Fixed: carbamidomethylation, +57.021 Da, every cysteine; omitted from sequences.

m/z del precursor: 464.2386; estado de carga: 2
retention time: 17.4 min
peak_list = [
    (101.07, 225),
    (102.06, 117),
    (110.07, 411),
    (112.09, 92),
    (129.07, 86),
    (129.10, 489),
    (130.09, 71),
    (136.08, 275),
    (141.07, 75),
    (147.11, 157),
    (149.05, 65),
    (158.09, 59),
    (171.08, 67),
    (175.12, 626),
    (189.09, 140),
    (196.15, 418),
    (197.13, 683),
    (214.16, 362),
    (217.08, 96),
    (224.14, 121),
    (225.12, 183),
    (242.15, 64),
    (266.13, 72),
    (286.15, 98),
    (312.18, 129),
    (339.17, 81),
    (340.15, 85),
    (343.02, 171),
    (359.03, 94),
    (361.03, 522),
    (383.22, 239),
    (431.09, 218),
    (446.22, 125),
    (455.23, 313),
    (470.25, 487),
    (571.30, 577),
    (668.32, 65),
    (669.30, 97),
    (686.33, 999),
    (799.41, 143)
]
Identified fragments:
- 175.12: y1
- 312.18: y2
- 383.22: y3
- 470.25: y4
- 571.30: y5
- 286.15: y5^2
- 686.33: y6
- 799.41: y7
- 242.15: b2
- 158.09: y1-NH3
- 668.32: y6-H2O
- 669.30: y6-NH3
- 224.14: b2-H2O
- 225.12: b2-NH3
- 339.17: b3-H2O
- 340.15: b3-NH3
- 101.07: a1
- 214.16: a2
- 455.23: parent-H2O^2
- 171.08: internal TS-H2O
- 189.09: internal TS
- 217.08: internal DT
- 110.07: imm H
- 112.09: imm R-NH3
Best hit: QLDTSAHR
Certainty: high, 99%
Elemental formula: C37H62N14O14; Theoretical neutral mass: 926.4570 Da; Error: +6.1 ppm; Intensity explained: 61%; Bonds covered: 7 of 7; Neutral mass: 926.463 Da; Termini: one end was not made by the enzyme

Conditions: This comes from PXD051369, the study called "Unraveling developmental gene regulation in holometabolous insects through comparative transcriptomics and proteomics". Species of origin: Bombyx mori. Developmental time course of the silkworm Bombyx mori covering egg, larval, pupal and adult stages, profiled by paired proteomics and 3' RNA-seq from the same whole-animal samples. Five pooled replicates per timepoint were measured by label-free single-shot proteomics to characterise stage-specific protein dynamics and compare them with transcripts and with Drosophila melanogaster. Sample conditions: material: whole animal; time: egg, freshly laid (white); stage: egg. The peptides come from proteins digested with trypsin. Instrument used: Orbitrap Exploris 480. Fragmentation used: HCD.